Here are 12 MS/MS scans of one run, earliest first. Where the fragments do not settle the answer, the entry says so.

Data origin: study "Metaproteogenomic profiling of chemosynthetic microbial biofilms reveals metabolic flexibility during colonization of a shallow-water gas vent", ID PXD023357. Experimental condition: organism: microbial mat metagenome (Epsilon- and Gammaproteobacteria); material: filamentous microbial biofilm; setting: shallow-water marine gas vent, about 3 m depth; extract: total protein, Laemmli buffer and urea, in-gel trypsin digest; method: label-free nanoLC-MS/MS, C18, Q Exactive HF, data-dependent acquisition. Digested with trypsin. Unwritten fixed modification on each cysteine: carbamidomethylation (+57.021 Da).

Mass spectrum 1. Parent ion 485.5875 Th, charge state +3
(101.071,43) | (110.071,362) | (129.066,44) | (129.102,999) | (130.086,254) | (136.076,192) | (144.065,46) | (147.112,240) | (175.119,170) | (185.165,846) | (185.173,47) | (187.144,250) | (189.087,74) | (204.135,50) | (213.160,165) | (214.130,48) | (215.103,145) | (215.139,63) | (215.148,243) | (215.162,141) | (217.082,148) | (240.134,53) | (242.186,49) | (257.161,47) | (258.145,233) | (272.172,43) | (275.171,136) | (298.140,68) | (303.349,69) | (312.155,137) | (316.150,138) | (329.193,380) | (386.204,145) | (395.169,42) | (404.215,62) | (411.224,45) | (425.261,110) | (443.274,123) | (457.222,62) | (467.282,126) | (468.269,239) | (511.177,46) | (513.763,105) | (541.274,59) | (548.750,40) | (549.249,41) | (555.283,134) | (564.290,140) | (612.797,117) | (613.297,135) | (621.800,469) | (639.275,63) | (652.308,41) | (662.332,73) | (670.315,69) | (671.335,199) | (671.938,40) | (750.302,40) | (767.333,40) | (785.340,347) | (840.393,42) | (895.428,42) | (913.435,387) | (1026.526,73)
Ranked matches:
1. IVDTIKDEHT(+27.99)QK (confidence 90%)
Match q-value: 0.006
Fragment annotation: Imm-Q at 101.071, Imm-H at 110.071, y1-H2O at 129.102, y1-NH3 at 130.086, y1 at 147.112, a2 at 185.165, internal-TI-CO at 187.144, internal-DT-CO at 189.087, b2 at 213.160, internal-VD at 215.103, internal-TI at 215.139, internal-DT at 217.082, internal-IK at 242.186, y2-H2O at 257.161, y2-NH3 at 258.145, y2 at 275.171, internal-VDT-H2O at 298.140, internal-VDT at 316.150, y3-H2O at 386.204, internal-HT(+27.99)Q at 395.169, y3 at 404.215, b4-H2O at 411.224, y7^2+ at 457.222, internal-DEHT(+27.99) at 511.177, y8^2+ at 513.763, y4 at 541.274, y9-H2O^2+ at 555.283, y9^2+ at 564.290, y10-H2O^2+ at 612.797, y10-H2O^2+ 13C at 613.297, y10^2+ at 621.800, y5-H2O at 652.308, y11-H2O^2+ at 662.332, y5 at 670.315, y11^2+ at 671.335, y6-H2O at 767.333, y6 at 785.340, y7-H2O at 895.428, y7 at 913.435, y8 at 1026.526

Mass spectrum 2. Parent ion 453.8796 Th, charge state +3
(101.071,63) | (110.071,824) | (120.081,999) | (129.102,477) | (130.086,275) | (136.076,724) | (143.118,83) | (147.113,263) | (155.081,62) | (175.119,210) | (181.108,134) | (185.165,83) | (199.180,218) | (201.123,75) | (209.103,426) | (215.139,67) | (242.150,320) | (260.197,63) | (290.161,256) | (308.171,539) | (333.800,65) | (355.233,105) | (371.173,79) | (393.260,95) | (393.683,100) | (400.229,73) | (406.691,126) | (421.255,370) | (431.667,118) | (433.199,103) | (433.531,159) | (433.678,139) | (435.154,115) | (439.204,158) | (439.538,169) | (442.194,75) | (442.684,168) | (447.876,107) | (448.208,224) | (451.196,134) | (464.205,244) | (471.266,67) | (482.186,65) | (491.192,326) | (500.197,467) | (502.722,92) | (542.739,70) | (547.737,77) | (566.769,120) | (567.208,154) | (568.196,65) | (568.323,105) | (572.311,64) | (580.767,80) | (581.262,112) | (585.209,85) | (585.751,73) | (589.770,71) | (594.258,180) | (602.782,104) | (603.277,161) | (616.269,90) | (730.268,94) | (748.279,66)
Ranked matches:
1. HAVIFYDDLTK with a calcium ion in place of two protons (+37.947 Da) (unlocalised) (confidence 90%)
Fragment annotation: Imm-H at 110.071, Imm-F at 120.081, y1-H2O at 129.102, y1-NH3 at 130.086, Imm-Y at 136.076, y1 at 147.113, a2 at 181.108, b2 at 209.103, internal-LT at 215.139, b3-H2O at 290.161, b3 at 308.171, a4 at 393.260, b4 at 421.255, b7-H2O^2+ at 433.678, b7^2+ at 442.684, parent-H2O^3+ at 447.876, parent-NH3^3+ at 448.208, b8-H2O^2+ at 491.192, b8^2+ at 500.197, b9-H2O^2+ at 547.737, b5 at 568.323, y10-H2O^2+ at 602.782, y10-NH3^2+ at 603.277

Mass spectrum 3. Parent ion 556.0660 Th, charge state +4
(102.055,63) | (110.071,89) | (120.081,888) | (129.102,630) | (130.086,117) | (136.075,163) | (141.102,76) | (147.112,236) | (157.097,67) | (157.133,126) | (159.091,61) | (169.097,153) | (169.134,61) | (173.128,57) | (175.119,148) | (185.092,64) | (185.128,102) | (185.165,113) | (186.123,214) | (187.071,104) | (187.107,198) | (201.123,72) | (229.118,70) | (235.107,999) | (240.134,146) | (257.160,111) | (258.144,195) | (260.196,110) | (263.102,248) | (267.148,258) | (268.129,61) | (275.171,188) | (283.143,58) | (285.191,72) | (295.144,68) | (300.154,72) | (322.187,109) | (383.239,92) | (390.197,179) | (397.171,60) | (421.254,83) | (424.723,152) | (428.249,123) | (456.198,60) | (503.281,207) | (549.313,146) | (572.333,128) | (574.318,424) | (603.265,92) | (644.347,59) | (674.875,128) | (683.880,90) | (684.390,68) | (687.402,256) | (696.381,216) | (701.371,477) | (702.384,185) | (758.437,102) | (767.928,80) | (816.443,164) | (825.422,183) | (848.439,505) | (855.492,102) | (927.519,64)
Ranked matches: unassigned

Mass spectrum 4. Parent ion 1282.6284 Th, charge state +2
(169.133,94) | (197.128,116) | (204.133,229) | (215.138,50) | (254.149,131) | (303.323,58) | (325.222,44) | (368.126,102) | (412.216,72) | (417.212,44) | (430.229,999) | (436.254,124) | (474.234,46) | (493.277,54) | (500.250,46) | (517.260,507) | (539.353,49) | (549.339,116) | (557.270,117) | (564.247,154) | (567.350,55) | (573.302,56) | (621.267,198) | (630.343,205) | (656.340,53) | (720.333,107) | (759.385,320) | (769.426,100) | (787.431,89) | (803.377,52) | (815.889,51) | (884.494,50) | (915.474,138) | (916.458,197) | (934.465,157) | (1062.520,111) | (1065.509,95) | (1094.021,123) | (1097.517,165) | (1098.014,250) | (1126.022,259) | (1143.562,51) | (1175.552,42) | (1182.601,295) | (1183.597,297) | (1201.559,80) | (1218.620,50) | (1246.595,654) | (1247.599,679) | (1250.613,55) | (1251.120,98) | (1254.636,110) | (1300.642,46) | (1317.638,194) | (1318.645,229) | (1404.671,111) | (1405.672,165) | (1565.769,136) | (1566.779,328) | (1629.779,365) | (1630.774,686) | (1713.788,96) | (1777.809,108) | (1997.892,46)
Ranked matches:
1. ITIGPVGYMPQ(+0.98)SAPSM(+15.99)GVELSPEGK with an M+2 precursor (confidence 90%)
Fragment annotation: b2-H2O at 197.128, y2 at 204.133, b2 at 215.138, internal-GPV at 254.149, y4-H2O at 412.216, internal-PVGY at 417.212, y4 at 430.229, y5 at 517.260, y6 at 630.343, y7 at 759.385, y16^2+ at 815.889, y9 at 915.474, y10 at 1062.520, y12-CH4SO at 1182.601, y12-CH4SO 13C at 1183.597, y12 at 1246.595, y12 13C at 1247.599, y13 at 1317.638, y13 13C at 1318.645, y14 at 1404.671, y14 13C at 1405.672, b16-H2O at 1629.779, y16 at 1630.774

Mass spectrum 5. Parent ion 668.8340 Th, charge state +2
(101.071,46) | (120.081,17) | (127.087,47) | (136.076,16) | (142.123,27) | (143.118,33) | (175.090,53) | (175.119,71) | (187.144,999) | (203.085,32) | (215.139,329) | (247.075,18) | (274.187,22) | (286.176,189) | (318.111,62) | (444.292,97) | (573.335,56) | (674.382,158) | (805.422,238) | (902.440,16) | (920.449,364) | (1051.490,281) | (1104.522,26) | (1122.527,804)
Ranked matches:
1. TIAMDMSE(+14.02)GLVR (confidence 45%)
Fragment annotation: internal-AM-CO at 175.090, y1 at 175.119, a2 at 187.144, internal-AM at 203.085, b2 at 215.139, internal-MD at 247.075, y2 at 274.187, b3 at 286.176, internal-AMD at 318.111, y4 at 444.292, y6 at 674.382, y7 at 805.422, y8-H2O at 902.440, y8 at 920.449, y9 at 1051.490, y10-H2O at 1104.522, y10 at 1122.527

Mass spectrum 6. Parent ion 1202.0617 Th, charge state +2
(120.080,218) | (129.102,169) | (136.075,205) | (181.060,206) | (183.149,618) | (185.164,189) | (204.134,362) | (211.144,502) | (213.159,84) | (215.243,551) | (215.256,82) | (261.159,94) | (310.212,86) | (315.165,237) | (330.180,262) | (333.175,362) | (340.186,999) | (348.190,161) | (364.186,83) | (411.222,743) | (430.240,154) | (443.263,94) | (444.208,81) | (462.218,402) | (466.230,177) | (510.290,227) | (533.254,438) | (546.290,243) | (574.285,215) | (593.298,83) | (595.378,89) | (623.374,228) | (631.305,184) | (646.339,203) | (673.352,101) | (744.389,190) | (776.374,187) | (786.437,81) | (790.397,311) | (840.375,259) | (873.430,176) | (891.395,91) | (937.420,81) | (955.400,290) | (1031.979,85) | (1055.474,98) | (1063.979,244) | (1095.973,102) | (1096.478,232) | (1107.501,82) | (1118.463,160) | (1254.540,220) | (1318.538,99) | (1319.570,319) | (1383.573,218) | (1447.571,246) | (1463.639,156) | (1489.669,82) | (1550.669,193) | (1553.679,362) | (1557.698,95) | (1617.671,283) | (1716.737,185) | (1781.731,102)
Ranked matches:
1. VLPIEAYGIEM(+31.99)MSM(+15.99)GSLAEEGK (confidence 45%)
2. VLPIEAYGIEMM(+31.99)SM(+15.99)GSLAEEGK (confidence 35%)
3. VLPIEAYGIEM(+31.99)M(+15.99)SMGSLAEEGK (confidence 5%)
Positional isomers that this scan does not fully resolve.
Fragment annotation, assuming the first: y1-H2O at 129.102, Imm-Y at 136.075, a2 at 185.164, y2 at 204.134, b2 at 213.159, b3 at 310.212, y3-H2O at 315.165, y3 at 333.175, internal-PIE at 340.186, internal-PIEA at 411.222, y4-H2O at 444.208, y4 at 462.218, y5 at 533.254, internal-PIEAY at 574.285, a6 at 595.378, b6 at 623.374, internal-PIEAYG at 631.305, y6 at 646.339, b7 at 786.437, y8 at 790.397, y9-CH4SO at 873.430, y9 at 937.420, y20-CH4SO^2+ at 1063.979, y20^2+ at 1095.973, y20^2+ 13C at 1096.478, y12 at 1318.538, y13-CH4SO at 1383.573, y13 at 1447.571, y15-CH4SO at 1553.679, y15 at 1617.671, y16-CH4SO at 1716.737

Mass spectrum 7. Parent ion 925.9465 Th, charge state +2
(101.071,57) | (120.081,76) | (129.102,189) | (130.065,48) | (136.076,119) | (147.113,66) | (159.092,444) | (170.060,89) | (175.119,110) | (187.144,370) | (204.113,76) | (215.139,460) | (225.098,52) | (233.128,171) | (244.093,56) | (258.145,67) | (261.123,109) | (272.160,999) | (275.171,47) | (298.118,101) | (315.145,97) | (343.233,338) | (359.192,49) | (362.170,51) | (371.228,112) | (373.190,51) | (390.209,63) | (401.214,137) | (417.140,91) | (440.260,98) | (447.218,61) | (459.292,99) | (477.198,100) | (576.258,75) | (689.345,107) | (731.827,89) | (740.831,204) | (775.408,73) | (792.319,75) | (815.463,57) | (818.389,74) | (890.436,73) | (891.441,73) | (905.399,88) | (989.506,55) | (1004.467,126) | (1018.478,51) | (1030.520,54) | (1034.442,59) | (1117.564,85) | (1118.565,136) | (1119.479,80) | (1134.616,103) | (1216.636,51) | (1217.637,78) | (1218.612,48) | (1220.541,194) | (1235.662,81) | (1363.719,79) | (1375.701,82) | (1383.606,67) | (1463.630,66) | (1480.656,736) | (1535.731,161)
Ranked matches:
1. WQCGTVQVDFNLPER with an M+2 precursor (confidence 90%)
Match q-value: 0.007
Fragment annotation: Imm-Q at 101.071, Imm-F at 120.081, Imm-W at 159.092, y1 at 175.119, b2-NH3 at 298.118, b2 at 315.145, y3 at 401.214, y6 at 775.408, y7 at 890.436, y7 13C at 891.441, y8 at 989.506, y9 at 1117.564, y9 13C at 1118.565, y10 at 1216.636, y10 13C at 1217.637

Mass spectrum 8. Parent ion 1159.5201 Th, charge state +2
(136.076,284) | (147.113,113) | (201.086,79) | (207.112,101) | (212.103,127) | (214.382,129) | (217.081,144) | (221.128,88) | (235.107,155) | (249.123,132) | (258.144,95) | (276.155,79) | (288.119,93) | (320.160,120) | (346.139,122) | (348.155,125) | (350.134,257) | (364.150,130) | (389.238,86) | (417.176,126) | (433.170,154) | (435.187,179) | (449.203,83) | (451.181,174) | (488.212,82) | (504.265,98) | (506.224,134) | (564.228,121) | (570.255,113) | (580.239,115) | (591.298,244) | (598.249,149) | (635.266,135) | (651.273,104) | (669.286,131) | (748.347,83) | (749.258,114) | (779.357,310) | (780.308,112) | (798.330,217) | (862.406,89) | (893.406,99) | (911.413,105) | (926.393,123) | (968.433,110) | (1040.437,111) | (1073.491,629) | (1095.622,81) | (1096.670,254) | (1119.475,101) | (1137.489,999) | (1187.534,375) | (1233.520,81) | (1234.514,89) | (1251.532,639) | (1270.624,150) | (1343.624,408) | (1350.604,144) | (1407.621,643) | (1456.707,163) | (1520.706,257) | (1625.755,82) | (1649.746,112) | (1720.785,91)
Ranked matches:
1. YADTFAT(+27.99)LGVNPNM(+15.99)GMSDLEK (confidence 45%)
2. YADTFT(+27.99)ALGVNPNM(+15.99)GMSDLEK (confidence 30%)
The peaks leave doubt about the order of one residue pair.
Fragment annotation, assuming the first: Imm-Y at 136.076, y1 at 147.113, internal-AT(+27.99) at 201.086, a2 at 207.112, internal-NP at 212.103, internal-DT at 217.081, internal-TF-CO at 221.128, b2 at 235.107, internal-TF at 249.123, y2-H2O at 258.144, y2 at 276.155, internal-ADT at 288.119, internal-TFA at 320.160, internal-DTF-H2O at 346.139, internal-FAT(+27.99) at 348.155, b3 at 350.134, internal-DTF at 364.150, y3 at 389.238, b4-H2O at 433.170, internal-ADTF at 435.187, internal-TFAT(+27.99) at 449.203, b4 at 451.181, y4 at 504.265, a5 at 570.255, b5-H2O at 580.239, y5 at 591.298, b5 at 598.249, b6-H2O at 651.273, b6 at 669.286, y7 at 779.357, b7 at 798.330, b8-H2O at 893.406, b8 at 911.413, y8 at 926.393, b9 at 968.433, y9 at 1040.437, y10-CH4SO at 1073.491, y10-H2O at 1119.475, y10 at 1137.489, y11-CH4SO at 1187.534, y11-H2O at 1233.520, y11-NH3 at 1234.514, y11 at 1251.532, y13-CH4SO at 1343.624, y12 at 1350.604, y13 at 1407.621, y14-CH4SO at 1456.707, y14 at 1520.706, y15 at 1649.746, y16 at 1720.785

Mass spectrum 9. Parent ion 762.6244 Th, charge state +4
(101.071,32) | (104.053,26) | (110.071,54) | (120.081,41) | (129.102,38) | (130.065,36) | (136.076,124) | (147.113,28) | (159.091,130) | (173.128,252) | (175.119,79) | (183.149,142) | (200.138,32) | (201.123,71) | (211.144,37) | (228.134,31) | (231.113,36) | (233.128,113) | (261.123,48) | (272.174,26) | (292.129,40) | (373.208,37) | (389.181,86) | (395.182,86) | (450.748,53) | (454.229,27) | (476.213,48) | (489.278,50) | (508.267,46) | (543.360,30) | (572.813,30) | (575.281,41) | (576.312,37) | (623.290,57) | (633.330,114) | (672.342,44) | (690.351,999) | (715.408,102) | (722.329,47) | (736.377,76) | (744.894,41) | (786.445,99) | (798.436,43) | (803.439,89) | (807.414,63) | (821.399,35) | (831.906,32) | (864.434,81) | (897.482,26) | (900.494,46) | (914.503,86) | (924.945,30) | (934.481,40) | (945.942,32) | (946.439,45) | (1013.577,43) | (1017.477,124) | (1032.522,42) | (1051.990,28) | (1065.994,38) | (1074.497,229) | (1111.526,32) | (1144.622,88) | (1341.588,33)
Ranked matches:
1. WAHIDIAGPAYVEHTWGENPIGGSGVGVR with an M+2 precursor (confidence 45%)
2. WAHIDIAGPAYVEHTWGEN(+0.98)PIGGSGVGVR with an M+1 precursor (confidence 40%)
The 1 Da shift has two readings: isotope or deamidation.
Fragment annotation, assuming the first: Imm-H at 110.071, Imm-Y at 136.076, Imm-W at 159.091, y1 at 175.119, internal-IGG at 228.134, internal-GPAY at 389.181, b3 at 395.182, internal-ENPI at 454.229, b4 at 508.267, b5 at 623.290, b6 at 736.377, b7 at 807.414, b8 at 864.434, b18^2+ at 1017.477, b10 at 1032.522, b19-NH3^2+ at 1065.994, b19^2+ at 1074.497, y22-NH3^2+ at 1111.526

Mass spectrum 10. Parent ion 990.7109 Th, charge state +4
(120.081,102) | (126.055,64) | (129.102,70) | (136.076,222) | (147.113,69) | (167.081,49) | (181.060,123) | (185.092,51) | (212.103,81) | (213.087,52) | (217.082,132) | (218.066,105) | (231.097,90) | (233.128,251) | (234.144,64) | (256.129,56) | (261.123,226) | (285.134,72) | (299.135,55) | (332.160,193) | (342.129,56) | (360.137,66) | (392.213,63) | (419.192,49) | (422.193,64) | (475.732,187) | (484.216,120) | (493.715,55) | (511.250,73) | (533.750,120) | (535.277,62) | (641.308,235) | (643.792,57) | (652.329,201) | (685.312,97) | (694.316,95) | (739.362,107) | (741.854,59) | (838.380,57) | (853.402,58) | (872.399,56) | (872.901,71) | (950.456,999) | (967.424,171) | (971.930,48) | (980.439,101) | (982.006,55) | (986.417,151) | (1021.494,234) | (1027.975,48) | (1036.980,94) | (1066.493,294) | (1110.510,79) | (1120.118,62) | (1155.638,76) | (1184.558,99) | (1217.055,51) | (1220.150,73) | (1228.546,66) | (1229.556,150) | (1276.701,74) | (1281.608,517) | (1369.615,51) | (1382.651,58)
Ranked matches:
1. FHHISTDEVYGTLNEVDLFTEETPYAPNSPYSASK with an M+1 precursor (confidence 65%)
2. FHHISTDEVYGTLN(+0.98)EVDLFTEETPYAPNSPYSASK (confidence 30%)
The 1 Da shift has two readings: isotope or deamidation.
Fragment annotation, assuming the first: Imm-F at 120.081, y1-H2O at 129.102, Imm-Y at 136.076, y1 at 147.113, internal-SP-H2O at 167.081, internal-SP at 185.092, internal-PN at 212.103, internal-TE-H2O at 213.087, internal-TD at 217.082, internal-TE at 231.097, internal-PY-CO at 233.128, y2 at 234.144, internal-PY at 261.123, b2 at 285.134, internal-PNS at 299.135, internal-PYA at 332.160, internal-TEE-H2O at 342.129, internal-TEE at 360.137, y4 at 392.213, internal-PYSA at 419.192, b3 at 422.193, y9^2+ at 475.732, b8^2+ at 484.216, y10^2+ at 511.250, b9^2+ at 533.750, b4 at 535.277, y12^2+ at 641.308, b11^2+ at 643.792, y6 at 652.329, b12-H2O^2+ at 685.312, b12^2+ at 694.316, y7 at 739.362, b13-H2O^2+ at 741.854, b7 at 838.380, y8 at 853.402, b15^2+ at 872.399, b15^2+ 13C at 872.901, y9 at 950.456, b8 at 967.424, y10 at 1021.494, b9 at 1066.493, y11 at 1184.558, b10 at 1229.556, y12 at 1281.608, b12-H2O at 1369.615, y13 at 1382.651

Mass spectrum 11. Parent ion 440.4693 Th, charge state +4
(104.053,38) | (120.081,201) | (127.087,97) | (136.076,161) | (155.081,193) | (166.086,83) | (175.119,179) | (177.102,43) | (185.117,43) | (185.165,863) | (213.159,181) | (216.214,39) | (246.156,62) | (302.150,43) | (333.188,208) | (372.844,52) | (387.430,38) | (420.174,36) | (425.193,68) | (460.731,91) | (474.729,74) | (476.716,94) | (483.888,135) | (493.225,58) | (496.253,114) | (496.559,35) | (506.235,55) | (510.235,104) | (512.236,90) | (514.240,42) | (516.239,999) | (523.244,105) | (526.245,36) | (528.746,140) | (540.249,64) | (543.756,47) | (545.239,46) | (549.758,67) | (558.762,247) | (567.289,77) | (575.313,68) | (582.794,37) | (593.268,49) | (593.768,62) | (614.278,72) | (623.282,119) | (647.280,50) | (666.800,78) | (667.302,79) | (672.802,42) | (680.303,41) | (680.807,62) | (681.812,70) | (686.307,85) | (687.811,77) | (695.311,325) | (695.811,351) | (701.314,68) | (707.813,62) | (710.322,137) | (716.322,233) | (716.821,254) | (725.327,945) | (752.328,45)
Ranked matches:
1. LVPGFEAPVMLAYSAR with a calcium ion in place of two protons (+37.947 Da) (unlocalised) (confidence 90%)
Fragment annotation: Imm-M at 104.053, Imm-F at 120.081, internal-PG-CO at 127.087, Imm-Y at 136.076, internal-PG at 155.081, y1 at 175.119, a2 at 185.165, b2 at 213.159, y2 at 246.156, internal-PGF at 302.150, y3 at 333.188, y14^4+ at 387.430, y4 at 496.253, y5 at 567.289, y11-H2O^2+ at 614.278, y11^2+ at 623.282, y12-H2O^2+ at 687.811, y13-H2O^2+ at 716.322, y13-NH3^2+ at 716.821, y13^2+ at 725.327, b7 at 752.328

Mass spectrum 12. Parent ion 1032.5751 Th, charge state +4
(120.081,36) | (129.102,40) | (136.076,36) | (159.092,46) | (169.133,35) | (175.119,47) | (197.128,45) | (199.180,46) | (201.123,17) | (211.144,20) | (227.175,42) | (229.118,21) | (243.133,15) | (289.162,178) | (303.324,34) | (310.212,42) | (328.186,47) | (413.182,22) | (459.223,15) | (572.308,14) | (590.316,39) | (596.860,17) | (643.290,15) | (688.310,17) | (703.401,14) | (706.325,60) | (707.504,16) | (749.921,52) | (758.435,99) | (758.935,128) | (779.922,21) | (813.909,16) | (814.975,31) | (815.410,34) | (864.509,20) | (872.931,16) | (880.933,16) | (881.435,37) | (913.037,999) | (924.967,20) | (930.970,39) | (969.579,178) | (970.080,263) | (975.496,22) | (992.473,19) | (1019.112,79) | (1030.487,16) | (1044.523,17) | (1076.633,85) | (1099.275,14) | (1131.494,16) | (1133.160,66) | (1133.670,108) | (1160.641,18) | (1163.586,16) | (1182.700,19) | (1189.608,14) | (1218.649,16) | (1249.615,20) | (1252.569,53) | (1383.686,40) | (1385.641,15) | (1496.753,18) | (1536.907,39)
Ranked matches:
1. LIDSFVQSGNKPEWM(+15.99)ILDVLPVLPPELRPLVPLDGGR with an M+1 precursor (confidence 85%)
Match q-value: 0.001
Fragment annotation: Imm-F at 120.081, Imm-W at 159.092, internal-PV-CO at 169.133, y1 at 175.119, internal-PV at 197.128, a2 at 199.180, internal-ID-CO at 201.123, internal-LP at 211.144, b2 at 227.175, internal-ID at 229.118, internal-EL at 243.133, y3 at 289.162, internal-VLP at 310.212, internal-LDV at 328.186, internal-PEW at 413.182, y11^2+ at 596.860, y14-NH3^2+ at 749.921, y14^2+ at 758.435, y14^2+ 13C at 758.935, y15^2+ at 814.975, y16^2+ at 864.509, y17^2+ at 913.037, y18^2+ at 969.579, y18^2+ 13C at 970.080, y19^2+ at 1019.112, y20^2+ at 1076.633, y21^2+ at 1133.160, y21^2+ 13C at 1133.670